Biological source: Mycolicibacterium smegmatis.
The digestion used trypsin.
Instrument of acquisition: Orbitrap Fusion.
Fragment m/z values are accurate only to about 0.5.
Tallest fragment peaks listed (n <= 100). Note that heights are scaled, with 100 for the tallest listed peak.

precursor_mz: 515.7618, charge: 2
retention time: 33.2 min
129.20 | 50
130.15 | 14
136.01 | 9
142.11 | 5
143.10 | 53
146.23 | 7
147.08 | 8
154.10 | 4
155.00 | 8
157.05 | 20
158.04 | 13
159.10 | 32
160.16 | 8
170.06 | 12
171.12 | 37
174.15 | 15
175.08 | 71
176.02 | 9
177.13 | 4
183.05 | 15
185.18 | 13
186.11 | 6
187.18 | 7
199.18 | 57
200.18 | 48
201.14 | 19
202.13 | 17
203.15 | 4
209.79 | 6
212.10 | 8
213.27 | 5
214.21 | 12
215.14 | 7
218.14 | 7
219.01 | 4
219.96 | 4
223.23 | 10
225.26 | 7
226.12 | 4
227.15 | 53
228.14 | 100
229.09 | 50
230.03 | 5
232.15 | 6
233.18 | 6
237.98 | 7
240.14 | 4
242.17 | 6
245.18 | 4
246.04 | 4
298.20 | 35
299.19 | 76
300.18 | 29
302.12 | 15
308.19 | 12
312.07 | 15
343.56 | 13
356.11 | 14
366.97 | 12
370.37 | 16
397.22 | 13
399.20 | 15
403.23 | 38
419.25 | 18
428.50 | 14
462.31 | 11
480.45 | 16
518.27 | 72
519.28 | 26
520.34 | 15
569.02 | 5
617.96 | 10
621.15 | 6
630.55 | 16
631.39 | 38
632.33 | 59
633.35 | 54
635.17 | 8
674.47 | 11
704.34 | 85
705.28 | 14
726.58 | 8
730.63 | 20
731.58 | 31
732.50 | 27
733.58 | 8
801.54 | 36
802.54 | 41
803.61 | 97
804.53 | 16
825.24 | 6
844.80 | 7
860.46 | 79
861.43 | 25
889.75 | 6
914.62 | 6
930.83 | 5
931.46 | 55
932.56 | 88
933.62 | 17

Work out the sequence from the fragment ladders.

Precursor: m/z 515.7618; charge: 2+; neutral mass: 1029.509 Da.

With water plus a proton (19.018) as the starting point, the y ladder from the C-terminus reads:
y1 175.08: +156.06 = R
y3 403.23: +228.15 = tentatively D + L/I, or E + V, or M + P, or N + N, order unknown
y4 518.27: +115.04 = D
y 704.34: +186.07 = tentatively W, or A + D, or E + G, or S + V, order unknown
y 860.46: +156.12 = tentatively R, or G + V, order unknown
y 931.46: +71.00 = A
Difference between MH+ and the last y ion: 99.06 = V

b ions: N-terminus first, starting mass one proton (1.007):
b2 171.12: +170.11 = tentatively A + V, or G + L/I, order unknown
b3 228.14: +57.02 = G

Between the cleavages of b 228.14 and y 704.34, by the precursor mass: 99.04 = V

The steps fix VAGV[186.07]D[228.15]R, where a mass stands for residues that they leave open.

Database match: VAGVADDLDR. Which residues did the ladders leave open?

The gap of 186.07 is AD, calculated 186.064.
The gap of 228.15 is LD, calculated 228.111.
Total: 1029.509 Da calculated, 1029.509 Da from the precursor.

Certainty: 99%
Annotation: y_1 175.08, y_3 403.23, y_4 518.27, y_6 704.34, y_8 860.46, y_9 931.46, b_2 171.12, b_3 228.14, y_1-H2O 157.05, b_2-NH3 154.10, a_2 143.10, a_4 299.19, y_4 13C 519.28, y_6 13C 705.28, y_8 13C 861.43